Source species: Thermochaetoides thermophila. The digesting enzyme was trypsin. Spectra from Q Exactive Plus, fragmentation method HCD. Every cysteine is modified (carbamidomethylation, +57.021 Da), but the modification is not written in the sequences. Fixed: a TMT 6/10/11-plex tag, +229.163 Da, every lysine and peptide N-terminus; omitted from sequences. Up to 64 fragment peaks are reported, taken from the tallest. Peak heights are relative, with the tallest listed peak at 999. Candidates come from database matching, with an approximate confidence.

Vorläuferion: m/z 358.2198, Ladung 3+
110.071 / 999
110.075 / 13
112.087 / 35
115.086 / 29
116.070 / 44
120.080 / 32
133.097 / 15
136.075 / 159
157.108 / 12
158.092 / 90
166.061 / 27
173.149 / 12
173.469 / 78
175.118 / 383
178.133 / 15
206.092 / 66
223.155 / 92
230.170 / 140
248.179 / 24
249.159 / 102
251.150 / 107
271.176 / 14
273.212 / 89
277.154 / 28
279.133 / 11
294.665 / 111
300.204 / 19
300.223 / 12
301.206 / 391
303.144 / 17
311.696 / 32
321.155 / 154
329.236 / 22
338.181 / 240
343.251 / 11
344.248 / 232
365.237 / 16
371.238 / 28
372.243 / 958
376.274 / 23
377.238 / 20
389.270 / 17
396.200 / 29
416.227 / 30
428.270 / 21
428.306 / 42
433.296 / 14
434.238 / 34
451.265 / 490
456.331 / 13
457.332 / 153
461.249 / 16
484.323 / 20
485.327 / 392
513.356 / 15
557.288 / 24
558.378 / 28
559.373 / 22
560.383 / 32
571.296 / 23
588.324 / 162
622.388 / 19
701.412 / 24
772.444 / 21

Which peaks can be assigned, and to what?
175.118 = y1, 338.181 = y2, 451.265 = y3, 588.324 = y4, 294.665 = y4++, 701.412 = y5, 772.444 = y6, 301.206 = b1, 372.243 = b2, 485.327 = b3, 622.388 = b4, 311.696 = b4++, 157.108 = y1-H2O, 158.092 = y1-NH3, 321.155 = y2-NH3, 434.238 = y3-NH3, 571.296 = y4-NH3, 273.212 = a1, 344.248 = a2, 457.332 = a3, 223.155 = int(IH-CO), 249.159 = int(LY-CO), 251.150 = int(IH), 277.154 = int(LY), 110.071 = imm. H, 112.087 = imm. R-NH3, 136.075 = imm. Y, 230.170 = whole tag

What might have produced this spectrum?
1. AAIHLYR	99%

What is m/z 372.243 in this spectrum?
What appears at m/z 372.243 is b2, namely the first 2 residues (AA), charge 1+.

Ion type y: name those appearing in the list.
y1, y2, y3, y4, y5 and y6.